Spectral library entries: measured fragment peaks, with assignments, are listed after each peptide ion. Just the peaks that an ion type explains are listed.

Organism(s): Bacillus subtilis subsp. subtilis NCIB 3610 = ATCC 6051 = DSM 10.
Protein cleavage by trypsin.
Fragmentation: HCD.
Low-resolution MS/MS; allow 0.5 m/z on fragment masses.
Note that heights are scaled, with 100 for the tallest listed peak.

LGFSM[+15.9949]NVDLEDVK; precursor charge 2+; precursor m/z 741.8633
931.40=16 y8
880.49=9 b8
817.35=10 y7
733.08=11 precursor-H2O++
718.28=21 y6
603.28=11 y5
490.23=9 y4
361.14=12 y3
246.24=22 y2
229.10=100 y2-NH3
P(correct): 99%

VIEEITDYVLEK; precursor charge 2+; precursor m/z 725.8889
1109.40=32 y9
980.36=43 y8
868.31=27 y7 iso1
867.34=91 y7
766.11=30 y6
651.26=44 y5
488.21=37 y4
471.28=52 b4
389.32=69 y3
342.29=45 b3
276.13=36 y2
213.16=100 b2
P(correct): 99%